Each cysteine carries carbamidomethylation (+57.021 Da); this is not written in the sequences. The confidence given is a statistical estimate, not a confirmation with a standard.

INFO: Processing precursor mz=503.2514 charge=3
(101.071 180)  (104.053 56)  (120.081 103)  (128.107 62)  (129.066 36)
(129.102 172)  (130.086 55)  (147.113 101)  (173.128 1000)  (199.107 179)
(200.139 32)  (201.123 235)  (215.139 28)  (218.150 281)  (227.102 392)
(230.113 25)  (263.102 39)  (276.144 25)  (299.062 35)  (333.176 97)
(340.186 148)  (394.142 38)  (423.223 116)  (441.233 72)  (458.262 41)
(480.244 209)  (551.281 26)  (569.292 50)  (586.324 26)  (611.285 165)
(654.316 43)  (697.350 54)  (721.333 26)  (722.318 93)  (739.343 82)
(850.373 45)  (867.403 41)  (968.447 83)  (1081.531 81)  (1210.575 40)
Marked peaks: 147.113: y1 +K, 218.150: y2 +A, 333.176: y3 +D, 480.244: y4 +F, 611.285: y5 +M, 739.343: y6 +Q, 867.403: y7 +Q, 968.447: y8 +T, 1081.531: y9 +L, 1210.575: y10 +E, 654.316: y11²⁺ +P, 201.123: b2 +TV, 129.102: y1-H2O, 130.086: y1-NH3, 200.139: y2-H2O, 721.333: y6-H2O, 722.318: y6-NH3, 850.373: y7-NH3, 173.128: a2, 199.107: PE-CO internal, 215.139: LT internal, 227.102: PE internal, 230.113: TQ internal, 263.102: FD internal, 340.186: PEL internal, 394.142: MFD internal, 441.233: PELT internal, 569.292: PELTQ internal, 697.350: PELTQQ internal, 101.071: immonium Q, 104.053: immonium M, 120.081: immonium F
Interpretation: TVPELTQQMFDAK (99%)
Precursor mass error: -4.3 ppm | Explained intensity: 92% | Cleavages seen: 11 of 12 | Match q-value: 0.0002 | Cleavage: one end was not made by the enzyme | Order taken from the database: T1-V2

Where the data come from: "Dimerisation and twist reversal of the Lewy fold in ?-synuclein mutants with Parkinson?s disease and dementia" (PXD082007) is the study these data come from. Species of origin: Homo sapiens. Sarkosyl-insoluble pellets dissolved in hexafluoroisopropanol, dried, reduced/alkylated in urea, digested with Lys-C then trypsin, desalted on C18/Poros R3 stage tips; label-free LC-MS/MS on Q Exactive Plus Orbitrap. Protease for the digest: trypsin. Fragmentation was done with HCD.